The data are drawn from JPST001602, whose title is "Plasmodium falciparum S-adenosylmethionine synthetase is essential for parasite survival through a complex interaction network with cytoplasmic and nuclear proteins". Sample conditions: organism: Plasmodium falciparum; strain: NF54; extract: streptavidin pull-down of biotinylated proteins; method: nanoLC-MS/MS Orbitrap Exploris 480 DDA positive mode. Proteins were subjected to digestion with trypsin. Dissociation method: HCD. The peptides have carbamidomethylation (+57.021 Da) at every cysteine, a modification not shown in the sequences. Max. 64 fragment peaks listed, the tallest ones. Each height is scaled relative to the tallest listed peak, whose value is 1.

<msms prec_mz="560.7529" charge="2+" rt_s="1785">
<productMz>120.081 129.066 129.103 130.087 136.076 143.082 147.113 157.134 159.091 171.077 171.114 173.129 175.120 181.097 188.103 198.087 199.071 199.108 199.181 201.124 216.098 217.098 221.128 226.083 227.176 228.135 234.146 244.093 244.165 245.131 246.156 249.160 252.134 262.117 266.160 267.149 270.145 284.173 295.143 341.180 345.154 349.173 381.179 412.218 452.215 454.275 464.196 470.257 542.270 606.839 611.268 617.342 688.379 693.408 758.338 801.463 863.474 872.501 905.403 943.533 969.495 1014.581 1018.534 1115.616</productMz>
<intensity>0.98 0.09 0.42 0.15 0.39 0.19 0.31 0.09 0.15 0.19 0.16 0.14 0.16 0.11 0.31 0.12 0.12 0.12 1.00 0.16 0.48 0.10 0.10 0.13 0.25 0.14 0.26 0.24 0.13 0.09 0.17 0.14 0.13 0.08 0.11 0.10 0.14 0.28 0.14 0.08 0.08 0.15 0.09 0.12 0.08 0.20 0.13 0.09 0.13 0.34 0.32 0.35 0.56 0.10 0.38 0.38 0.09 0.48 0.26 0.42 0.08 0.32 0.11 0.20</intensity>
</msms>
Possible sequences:
  NTFFFDDSK 99%
Mods: none | Chemical formula: C52H69N11O17 | Intensity explained: 32% | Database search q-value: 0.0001
Assignments:
120.081: F immonium
129.103: y1-18
130.087: y1-17
147.113: y1
188.103: a2
198.087: b2-18
199.071: b2-17
216.098: b2
234.146: y2
345.154: b3-18
349.173: y3
464.196: y4
611.268: y5
758.338: y6
905.403: y7
Further peaks fit a co-eluting peptide: IINEPTAAAIAYGLHK/3 at m/z 561.32, with b2 227.176, y2 284.173, y4 454.275, y5 617.342, y6 688.379, y7 801.463, y8 872.501, y9 943.533, y10 1014.581, y11 1115.616